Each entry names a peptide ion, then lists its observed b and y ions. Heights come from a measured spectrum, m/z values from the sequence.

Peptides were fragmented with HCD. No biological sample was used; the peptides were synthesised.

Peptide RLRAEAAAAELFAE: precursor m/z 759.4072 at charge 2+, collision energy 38
148.060: 8 [y1+]
219.098: 8 [y2+]
366.166: 2 [y3+]
384.727: 4 [b7++]
420.246: 10 [b8++]
455.764: 16 [b9++]
520.286: 100 [b10++]
576.828: 33 [b11++]
650.362: 16 [b12++]
685.881: 5 [b13++]
910.522: 2 [b9+]
1039.564: 7 [b10+]
1152.648: 3 [b11+]

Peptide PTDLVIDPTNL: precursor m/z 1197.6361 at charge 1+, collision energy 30
199.108: 9 [b2+]
246.145: 8 [y2+]
314.135: 65 [b3+]
427.219: 100 [b4+]
444.245: 32 [y4+]
526.287: 75 [b5+]
559.272: 11 [y5+]
639.371: 20 [b6+]
672.356: 3 [y6+]
754.398: 36 [b7+]

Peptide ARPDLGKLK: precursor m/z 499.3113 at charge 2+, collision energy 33
147.113: 57 [y1+]
228.146: 18 [b2+]
260.197: 34 [y2+]
369.716: 4 [b7++]
385.742: 6 [y7++]
388.292: 4 [y3+]
426.259: 32 [b8++]
440.225: 50 [b4+]
445.313: 3 [y4+]
553.309: 18 [b5+]
558.397: 14 [y5+]
610.331: 48 [b6+]
673.424: 2 [y6+]
738.426: 100 [b7+]
770.477: 17 [y7+]
851.510: 26 [b8+]

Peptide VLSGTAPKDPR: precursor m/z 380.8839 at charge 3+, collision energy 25
175.119: 7 [y1+]
213.160: 12 [b2+]
272.172: 100 [y2+]
306.677: 7 [y5++]
342.195: 3 [y6++]
387.199: 2 [y3+]
392.719: 2 [y7++]
421.230: 6 [y8++]
464.746: 55 [y9++]
515.294: 1 [y4+]
521.288: 21 [y10++]
612.346: 24 [y5+]
683.383: 4 [y6+]
841.453: 2 [y8+]

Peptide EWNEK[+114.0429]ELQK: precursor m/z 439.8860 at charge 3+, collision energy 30
147.113: 84 [y1+]
194.631: 3 [y3++]
275.171: 36 [y2+]
316.129: 7 [b2+]
380.222: 14 [y5++]
388.255: 55 [y3+]
430.172: 4 [b3+]
444.743: 13 [y6++]
501.764: 7 [y7++]
517.298: 100 [y4+]
594.804: 10 [y8++]
759.436: 14 [y5+]
888.479: 12 [y6+]

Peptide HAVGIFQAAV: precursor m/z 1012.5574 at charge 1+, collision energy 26
209.103: 15 [b2+]
308.172: 19 [b3+]
365.193: 13 [b4+]
388.219: 4 [y4+]
478.277: 65 [b5+]
625.346: 46 [b6+]
753.404: 61 [b7+]
804.461: 24 [y8+]
824.441: 88 [b8+]
875.499: 6 [y9+]
895.478: 100 [b9+]

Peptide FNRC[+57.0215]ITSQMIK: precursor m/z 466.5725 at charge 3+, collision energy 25
147.113: 21 [y1+]
209.614: 2 [b3++]
260.197: 11 [y2+]
262.119: 3 [b2+]
289.629: 16 [b4++]
303.668: 3 [y5++]
346.171: 8 [b5++]
354.191: 7 [y6++]
391.237: 13 [y3+]
396.695: 18 [b6++]
418.220: 3 [b3+]
440.211: 3 [b7++]
504.240: 5 [b8++]
519.296: 11 [y4+]
568.799: 31 [y9++]
569.760: 3 [b9++]
578.250: 28 [b4+]
606.328: 82 [y5+]
625.821: 75 [y10++]
691.334: 20 [b5+]
707.376: 100 [y6+]
792.382: 5 [b6+]
820.460: 5 [y7+]
1007.473: 5 [b8+]
1138.513: 3 [b9+]

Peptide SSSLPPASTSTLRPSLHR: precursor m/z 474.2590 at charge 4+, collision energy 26
175.071: 11 [b2+]
175.119: 5 [y1+]
262.103: 5 [b3+]
375.187: 6 [b4+]
439.770: 6 [y7++]
472.240: 10 [b5+]
474.932: 16 [y13+++]
490.293: 14 [y8++]
507.283: 100 [y14+++]
533.809: 35 [y9++]
569.293: 4 [b6+]
584.333: 23 [y10++]
609.347: 1 [y5+]
627.849: 45 [y11++]
640.330: 3 [b7+]
663.368: 22 [y12++]
711.894: 25 [y13++]
727.362: 1 [b8+]
760.421: 11 [y14++]

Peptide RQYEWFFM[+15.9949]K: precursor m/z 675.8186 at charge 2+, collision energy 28
147.113: 27 [y1+]
285.167: 5 [b2+]
294.148: 45 [y2+]
382.180: 2 [b5++]
441.217: 22 [y3+]
448.230: 5 [b3+]
455.714: 8 [b6++]
529.248: 8 [b7++]
577.273: 32 [b4+]
588.285: 8 [y4+]
602.766: 2 [b8++]
763.352: 48 [b5+]
774.364: 8 [y5+]
910.421: 100 [b6+]
1057.489: 90 [b7+]
1204.524: 20 [b8+]